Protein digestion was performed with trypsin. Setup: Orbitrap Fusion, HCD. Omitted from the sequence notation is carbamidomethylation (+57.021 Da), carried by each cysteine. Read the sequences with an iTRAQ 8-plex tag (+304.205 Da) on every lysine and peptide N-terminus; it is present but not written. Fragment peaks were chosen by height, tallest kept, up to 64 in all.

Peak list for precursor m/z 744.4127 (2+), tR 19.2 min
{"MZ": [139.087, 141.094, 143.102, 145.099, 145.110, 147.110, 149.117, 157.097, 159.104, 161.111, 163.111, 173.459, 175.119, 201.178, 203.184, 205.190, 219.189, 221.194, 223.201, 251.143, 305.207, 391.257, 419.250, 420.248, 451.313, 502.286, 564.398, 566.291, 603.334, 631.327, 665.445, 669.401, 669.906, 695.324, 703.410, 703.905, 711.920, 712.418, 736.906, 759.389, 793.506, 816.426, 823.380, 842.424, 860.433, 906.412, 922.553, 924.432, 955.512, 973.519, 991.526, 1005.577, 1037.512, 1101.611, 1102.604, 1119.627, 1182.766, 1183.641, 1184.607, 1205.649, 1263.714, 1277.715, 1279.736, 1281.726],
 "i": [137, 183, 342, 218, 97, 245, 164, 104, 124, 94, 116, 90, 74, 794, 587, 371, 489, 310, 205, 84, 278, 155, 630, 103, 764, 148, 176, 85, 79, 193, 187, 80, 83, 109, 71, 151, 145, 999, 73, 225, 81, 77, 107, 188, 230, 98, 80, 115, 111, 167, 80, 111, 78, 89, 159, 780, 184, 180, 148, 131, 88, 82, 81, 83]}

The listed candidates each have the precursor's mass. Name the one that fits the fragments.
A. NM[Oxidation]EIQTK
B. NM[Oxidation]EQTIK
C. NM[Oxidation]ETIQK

Candidate B, NM[Oxidation]EQTIK. Series b and y, matched ions: 7 for A, 11 for B and 7 for C.

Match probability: 99%
Ion assignments: 712.418 [precursor-CH4SO(2+)], 451.313 [y1], 419.250 [b1], 860.433 [b5-CH4SO], 759.389 [b4-CH4SO], 631.327 [b3-CH4SO], 665.445 [y3], 564.398 [y2], 973.519 [b6-CH4SO], 391.257 [a1], 502.286 [b2-CH4SO], 924.432 [b5], 1005.577 [y6-CH4SO], 695.324 [b3], 823.380 [b4], 906.412 [b5-H2O], 566.291 [b2], 793.506 [y4], 922.553 [y5], 1037.512 [b6]